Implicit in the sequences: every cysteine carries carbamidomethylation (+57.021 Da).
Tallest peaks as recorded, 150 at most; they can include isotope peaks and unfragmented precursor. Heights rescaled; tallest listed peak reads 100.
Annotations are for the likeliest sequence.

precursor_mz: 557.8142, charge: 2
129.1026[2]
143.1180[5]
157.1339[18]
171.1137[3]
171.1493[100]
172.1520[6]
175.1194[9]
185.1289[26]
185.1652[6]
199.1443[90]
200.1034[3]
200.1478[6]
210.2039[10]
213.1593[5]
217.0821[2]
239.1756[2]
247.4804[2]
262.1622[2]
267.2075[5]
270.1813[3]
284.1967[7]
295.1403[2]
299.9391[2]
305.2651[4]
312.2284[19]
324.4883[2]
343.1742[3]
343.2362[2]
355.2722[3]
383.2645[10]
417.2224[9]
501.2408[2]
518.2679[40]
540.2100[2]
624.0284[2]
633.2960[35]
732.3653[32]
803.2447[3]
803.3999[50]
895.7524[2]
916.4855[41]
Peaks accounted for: 175.1194 (y1), 417.2224 (y4), 518.2679 (y5), 633.2960 (y6), 732.3653 (y7), 803.3999 (y8), 916.4855 (y9), 199.1443 (b2), 312.2284 (b3), 383.2645 (b4), 343.1742 (y3-17), 501.2408 (y5-17), 171.1493 (a2), 355.2722 (a4), 143.1180 (int. AV-28), 157.1339 (int. IA-28), 171.1137 (int. AV), 185.1289 (int. IA), 185.1652 (int. VI-28), 213.1593 (int. VI), 217.0821 (int. DT), 284.1967 (int. VIA), 172.1520 (a2 isotope), 200.1478 (b2 isotope)
Top candidate: VVIAVDTGNAR - confident, 99%
PTMs: none; Chemical formula: C47H83N15O16; Precursor mass error: -0.3 ppm; Explained intensity: 92%; Backbone bonds with an ion: 7 of 10; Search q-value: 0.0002; Stretches of unproven order: G8-A10

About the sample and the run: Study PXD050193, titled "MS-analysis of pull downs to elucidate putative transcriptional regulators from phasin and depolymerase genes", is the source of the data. Sample: Cupriavidus necator H16. Sample details: strain: Re2058/pCB113 (derived from H16); material: promoter pull-down eluate from crude protein extract; medium: mineral salts medium with canola oil and urea; treatment: promoter DNA pull-down. Digestion: trypsin. Mass spectrometer used: Q Exactive HF. Charge deconvolution was applied to those fragments whose charge was readable.